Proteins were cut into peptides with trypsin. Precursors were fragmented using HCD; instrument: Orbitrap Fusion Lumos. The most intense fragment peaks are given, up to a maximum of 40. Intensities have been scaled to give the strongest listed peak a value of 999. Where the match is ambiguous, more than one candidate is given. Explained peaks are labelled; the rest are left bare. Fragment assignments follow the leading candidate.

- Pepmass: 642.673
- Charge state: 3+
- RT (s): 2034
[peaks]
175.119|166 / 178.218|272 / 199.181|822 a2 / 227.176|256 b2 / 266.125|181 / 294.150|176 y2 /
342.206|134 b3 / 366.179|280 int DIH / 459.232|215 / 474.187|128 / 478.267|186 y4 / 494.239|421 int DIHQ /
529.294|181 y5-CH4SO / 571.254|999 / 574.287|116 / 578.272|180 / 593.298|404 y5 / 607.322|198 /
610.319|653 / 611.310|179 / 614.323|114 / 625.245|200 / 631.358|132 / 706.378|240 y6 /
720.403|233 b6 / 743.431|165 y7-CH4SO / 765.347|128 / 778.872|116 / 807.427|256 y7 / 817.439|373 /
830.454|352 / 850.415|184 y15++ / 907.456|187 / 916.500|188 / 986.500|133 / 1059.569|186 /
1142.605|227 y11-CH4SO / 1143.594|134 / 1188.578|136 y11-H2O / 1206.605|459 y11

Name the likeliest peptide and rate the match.
IIDIHQPSSQTIDALM(ox)K
Probability: 0.99

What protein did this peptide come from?
Small ribosomal subunit protein uS10c (rps10, Q1XDK2, Pyropia yezoensis), residues 76 to 92 (other genes whose proteins hold it: 1).

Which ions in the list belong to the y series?
y2, y4, y5, y6, y7, y11 and y15.

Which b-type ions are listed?
b2, b3 and b6.

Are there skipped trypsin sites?
No, none.